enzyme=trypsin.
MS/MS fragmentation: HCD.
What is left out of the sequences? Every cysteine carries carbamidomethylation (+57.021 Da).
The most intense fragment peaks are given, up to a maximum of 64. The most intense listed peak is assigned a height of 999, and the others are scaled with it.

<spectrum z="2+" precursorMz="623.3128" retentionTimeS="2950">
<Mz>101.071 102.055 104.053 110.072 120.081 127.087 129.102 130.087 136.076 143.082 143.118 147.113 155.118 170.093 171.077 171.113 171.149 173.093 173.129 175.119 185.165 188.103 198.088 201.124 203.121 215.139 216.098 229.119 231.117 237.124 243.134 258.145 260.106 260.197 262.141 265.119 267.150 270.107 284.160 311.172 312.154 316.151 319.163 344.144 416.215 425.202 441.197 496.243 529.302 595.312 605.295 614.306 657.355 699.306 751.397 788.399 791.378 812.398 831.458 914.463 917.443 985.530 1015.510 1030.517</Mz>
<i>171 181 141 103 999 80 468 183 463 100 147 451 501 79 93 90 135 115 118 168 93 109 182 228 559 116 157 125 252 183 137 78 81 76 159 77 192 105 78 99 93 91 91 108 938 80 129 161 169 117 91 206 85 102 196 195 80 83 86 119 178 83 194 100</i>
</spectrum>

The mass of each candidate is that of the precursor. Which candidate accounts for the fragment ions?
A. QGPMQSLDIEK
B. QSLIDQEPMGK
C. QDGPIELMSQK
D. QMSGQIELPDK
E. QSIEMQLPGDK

Answer: E (QSIEMQLPGDK).

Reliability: confident
Assignments:
m/z 416.215: y4
m/z 129.102: y1-18
m/z 147.113: y1
m/z 614.306: precursor-18^2+
m/z 788.399: y7
m/z 130.087: y1-17
m/z 198.088: b2-18
m/z 102.055: immonium E
m/z 917.443: y8
m/z 101.071: a1
m/z 529.302: y5
m/z 262.141: y2
m/z 216.098: b2
m/z 104.053: immonium M
m/z 441.197: b4-17
m/z 188.103: a2
m/z 270.107: int(PGD)
m/z 699.306: b6-18
m/z 1030.517: y9
m/z 311.172: b3-18
m/z 312.154: b3-17
m/z 319.163: y3
m/z 657.355: y6
m/z 812.398: b7-18